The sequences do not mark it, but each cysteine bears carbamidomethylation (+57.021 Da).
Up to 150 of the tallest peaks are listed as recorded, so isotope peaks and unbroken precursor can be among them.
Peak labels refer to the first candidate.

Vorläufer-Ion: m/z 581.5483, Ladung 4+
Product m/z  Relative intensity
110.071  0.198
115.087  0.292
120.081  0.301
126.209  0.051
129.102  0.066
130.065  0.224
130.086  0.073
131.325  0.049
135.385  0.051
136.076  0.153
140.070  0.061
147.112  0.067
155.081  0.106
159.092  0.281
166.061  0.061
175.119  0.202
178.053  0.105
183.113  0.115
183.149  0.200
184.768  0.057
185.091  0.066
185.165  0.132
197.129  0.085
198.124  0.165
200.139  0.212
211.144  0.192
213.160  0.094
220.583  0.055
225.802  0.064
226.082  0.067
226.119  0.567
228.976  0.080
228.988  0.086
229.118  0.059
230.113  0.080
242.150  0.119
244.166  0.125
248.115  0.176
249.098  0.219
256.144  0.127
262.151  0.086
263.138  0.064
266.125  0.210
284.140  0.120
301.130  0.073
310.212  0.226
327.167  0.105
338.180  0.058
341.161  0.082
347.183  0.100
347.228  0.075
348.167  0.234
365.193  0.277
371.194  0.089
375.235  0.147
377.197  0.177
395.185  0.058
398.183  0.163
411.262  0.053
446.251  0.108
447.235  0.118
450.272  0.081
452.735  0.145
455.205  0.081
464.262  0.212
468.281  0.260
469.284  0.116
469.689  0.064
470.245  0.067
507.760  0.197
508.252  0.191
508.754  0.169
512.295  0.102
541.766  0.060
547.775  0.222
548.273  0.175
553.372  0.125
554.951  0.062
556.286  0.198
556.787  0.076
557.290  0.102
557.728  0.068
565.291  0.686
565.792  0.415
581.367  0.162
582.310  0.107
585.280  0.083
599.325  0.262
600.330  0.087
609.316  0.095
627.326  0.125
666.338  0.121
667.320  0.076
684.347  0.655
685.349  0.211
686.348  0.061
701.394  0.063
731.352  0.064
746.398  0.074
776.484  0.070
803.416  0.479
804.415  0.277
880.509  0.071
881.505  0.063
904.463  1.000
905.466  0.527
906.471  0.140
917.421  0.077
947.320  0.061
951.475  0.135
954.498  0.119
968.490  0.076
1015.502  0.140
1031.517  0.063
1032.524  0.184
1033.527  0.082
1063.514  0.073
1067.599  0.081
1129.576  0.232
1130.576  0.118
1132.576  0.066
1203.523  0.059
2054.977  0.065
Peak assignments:
- y1, 175.119
- y2, 262.151
- y3, 375.235
- y4, 512.295
- y5, 599.325
- y6, 746.398
- y7, 803.416
- y8, 904.463
- y8++, 452.735
- y9, 1032.524
- y10, 1129.576
- y10++, 565.291
- y10+++, 377.197
- b2, 266.125
- b3, 365.193
- b4, 464.262
- b5, 627.326
- b6, 684.347
- b18++, 1031.517
- y9-NH3, 1015.502
- y9-H2O++, 507.760
- y9-NH3++, 508.252
- y10-H2O++, 556.286
- b2-H2O, 248.115
- b2-NH3, 249.098
- b3-H2O, 347.183
- b3-NH3, 348.167
- b4-H2O, 446.251
- b4-NH3, 447.235
- b5-H2O, 609.316
- b6-H2O, 666.338
- b6-NH3, 667.320
- b9-H2O, 1063.514
- internal GP, 155.081
- internal LP-CO, 183.149
- internal PQ-CO, 198.124
- internal LP, 211.144
- internal PQ, 226.119
- internal QT, 230.113
- internal PW-CO, 256.144
- internal VY, 263.138
- internal PW, 284.140
- internal WN, 301.130
- internal PQT, 327.167
- internal SHL, 338.180
- internal GPW, 341.161
- internal PWN, 398.183
- internal GPWN, 455.205
- imm H, 110.071
- imm F, 120.081
- imm Y, 136.076
- imm W, 159.092
- y9-NH3++ M+1, 508.754
- y10-H2O++ M+1, 556.787
- y10-H2O++ M+2, 557.290
- y10++ M+1, 565.792
- y5 M+1, 600.330
- b6 M+1, 685.349
- b6 M+2, 686.348
- y7 M+1, 804.415
- y8 M+1, 905.466
- y8 M+2, 906.471
- y9 M+1, 1033.527
- y10 M+1, 1130.576
What it could be: {"QHVVYGPWNLPQTGFSHLSR": 0.99}
Modified residues: none
Elemental formula: C107H155N31O28
Monoisotopic mass: 2322.1658 Da
Precursor mass error: -0.7 ppm
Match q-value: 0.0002
Measured neutral mass: 2322.164 Da

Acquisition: Proteolysis was carried out with trypsin. Source instrument: Q Exactive.